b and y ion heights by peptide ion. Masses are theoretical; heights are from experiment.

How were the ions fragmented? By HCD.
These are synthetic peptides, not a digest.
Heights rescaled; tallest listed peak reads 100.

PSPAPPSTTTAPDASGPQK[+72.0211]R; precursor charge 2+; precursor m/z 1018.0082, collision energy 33
175.1190 <3> y1; 185.0921 <8> b2; 282.1448 <6> b3; 353.1819 <10> b4; 375.2350 <1> y2
450.2347 <2> b5; 657.3679 <2> y5; 744.3999 <1> y6; 793.3945 <3> y15++; 815.4370 <14> y7
841.9208 <100> y16++; 925.9658 <5> y18++; 930.4639 <1> y8; 969.4818 <1> y19++; 1008.4996 <1> b11
1027.5167 <21> y9; 1098.5538 <7> y10; 1199.6014 <7> y11; 1300.6492 <7> y12; 1401.6969 <3> y13
1488.7289 <4> y14; 1585.7816 <14> y15; 1682.8344 <21> y16; 1753.8715 <3> y17

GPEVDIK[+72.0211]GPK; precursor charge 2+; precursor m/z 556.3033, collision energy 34
147.1128 <5> y1; 155.0815 <68> b2; 244.1656 <14> y2; 284.1241 <61> b3; 301.1870 <58> y3
383.1925 <5> b4; 498.2195 <4> b5; 501.3031 <36> y4; 527.7926 <18> y9++; 611.3035 <1> b6
614.3872 <31> y5; 729.4141 <100> y6; 828.4825 <90> y7; 957.5251 <65> y8

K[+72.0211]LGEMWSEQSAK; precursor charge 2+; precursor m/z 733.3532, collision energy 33
147.1128 <7> y1; 218.1499 <4> y2; 305.1819 <12> y3; 314.2074 <20> b2; 371.2289 <19> b3
433.2405 <14> y4; 500.2715 <8> b4; 562.2831 <10> y5; 631.3120 <4> b5; 649.3151 <28> y6
817.3913 <4> b6; 835.3945 <29> y7; 904.4233 <1> b7; 966.4349 <30> y8; 1033.4659 <1> b8
1095.4775 <9> y9; 1152.4990 <100> y10; 1248.5565 <2> b10; 1265.5830 <20> y11

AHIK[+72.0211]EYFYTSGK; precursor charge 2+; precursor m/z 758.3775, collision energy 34
147.1128 <15> y1; 204.1343 <22> y2; 209.1033 <100> b2; 291.1663 <20> y3; 322.1874 <31> b3
392.2140 <19> y4; 522.3035 <9> b4; 555.2773 <16> y5; 651.3461 <9> b5; 702.3457 <10> y6
722.8590 <7> y11++; 814.4094 <13> b6; 865.4091 <10> y7; 961.4778 <10> b7; 994.4517 <13> y8
1124.5411 <3> b8; 1194.5677 <18> y9; 1307.6519 <19> y10

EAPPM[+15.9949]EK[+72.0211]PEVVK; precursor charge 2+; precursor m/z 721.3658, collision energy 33
147.1128 <39> y1; 201.0870 <11> b2; 246.1812 <17> y2; 298.1397 <4> b3; 345.2496 <4> y3
395.1925 <1> b4; 571.3450 <16> y5; 572.7996 <29> y9++; 621.3259 <100> y10++; 771.4611 <7> y6
900.5037 <7> y7; 1047.5391 <3> y8; 1144.5918 <15> y9

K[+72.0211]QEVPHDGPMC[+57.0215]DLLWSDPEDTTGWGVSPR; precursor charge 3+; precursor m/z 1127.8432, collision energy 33
175.1190 <8> y1; 272.1717 <11> y2; 329.1819 <24> b2; 359.2037 <16> y3; 430.2247 <1> y8++
458.2245 <25> b3; 458.2722 <2> y4; 515.2936 <19> y5; 557.2930 <9> b4; 651.3097 <6> y12++
701.3729 <7> y6; 758.3944 <15> y7; 791.4046 <3> b6; 859.4421 <10> y8; 906.4316 <5> b7
960.4897 <25> y9; 963.4531 <5> b8; 1075.5167 <16> y10; 1191.5463 <3> b10; 1204.5593 <9> y11
1301.6121 <100> y12; 1416.6390 <16> y13; 1503.6710 <25> y14; 1689.7504 <12> y15; 1802.8344 <3> y16

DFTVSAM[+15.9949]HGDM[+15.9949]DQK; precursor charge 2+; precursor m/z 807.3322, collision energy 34
147.1128 <39> y1; 263.1026 <100> b2; 275.1714 <38> y2; 364.1503 <93> b3; 390.1983 <7> y3
537.2337 <17> y4; 576.2264 <17> y10++; 652.2607 <7> y5; 709.2821 <31> y6; 846.3411 <39> y7
905.3822 <7> b8; 993.3765 <14> y8; 1064.4136 <12> y9; 1151.4456 <24> y10; 1250.5140 <11> y11

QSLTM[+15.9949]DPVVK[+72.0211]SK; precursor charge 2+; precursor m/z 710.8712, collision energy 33
147.1128 <23> y1; 216.0979 <17> b2; 234.1448 <34> y2; 329.1819 <12> b3; 430.2296 <4> b4
434.2609 <58> y3; 533.3293 <30> y4; 546.7839 <5> y9++; 632.3978 <3> y5; 692.2920 <4> b6
729.4505 <100> y6; 844.4775 <46> y7; 888.4131 <2> b8; 987.4816 <3> b9; 991.5129 <18> y8
1092.5605 <23> y9; 1205.6447 <10> y10; 1292.6766 <3> y11

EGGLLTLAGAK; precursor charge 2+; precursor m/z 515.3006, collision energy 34
147.1128 <18> y1; 187.0713 <5> b2; 218.1499 <8> y2; 230.1499 <16> y5++; 244.0928 <15> b3
275.1714 <31> y3; 346.2085 <35> y4; 357.1768 <4> b4; 459.2926 <30> y5; 560.3402 <100> y6
673.4243 <76> y7; 786.5084 <4> y8; 843.5298 <10> y9; 900.5513 <9> y10

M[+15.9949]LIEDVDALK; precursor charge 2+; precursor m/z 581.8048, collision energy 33
147.1128 <34> y1; 260.1969 <14> y2; 261.1267 <49> b2; 331.2340 <24> y3; 374.2108 <56> b3
446.2609 <15> y4; 545.3293 <20> y5; 660.3563 <30> y6; 789.3989 <90> y7; 832.3757 <4> b7
902.4829 <100> y8; 1015.5670 <20> y9

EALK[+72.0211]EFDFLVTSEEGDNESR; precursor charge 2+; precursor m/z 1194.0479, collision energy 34
175.1190 <26> y1; 201.0870 <16> b2; 262.1510 <15> y2; 505.2365 <43> y4; 514.2871 <13> b4
643.3297 <7> b5; 677.2849 <23> y6; 806.3275 <23> y7; 935.3701 <20> y8; 1022.4021 <34> y9
1123.4498 <100> y10; 1222.5182 <56> y11; 1335.6023 <38> y12; 1482.6707 <38> y13; 1597.6976 <35> y14
1744.7660 <22> y15; 1873.8086 <18> y16

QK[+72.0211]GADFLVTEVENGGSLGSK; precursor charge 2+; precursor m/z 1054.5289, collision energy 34
147.1128 <69> y1; 234.1448 <33> y2; 291.1663 <33> y3; 329.1819 <66> b2; 605.3253 <45> y7
719.3682 <47> y8; 848.4108 <43> y9; 1076.5219 <56> y11; 1177.5696 <100> y12; 1276.6379 <73> y13
1389.6897 <47> b12; 1389.7220 <47> y14

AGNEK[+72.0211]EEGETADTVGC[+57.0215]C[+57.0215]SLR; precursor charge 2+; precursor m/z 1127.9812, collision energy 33
175.1190 <26> y1; 243.1088 <22> b3; 372.1514 <25> b4; 375.2350 <8> y3; 572.2675 <16> b5
701.3101 <11> b6; 752.3259 <100> b14++; 1067.4608 <11> y9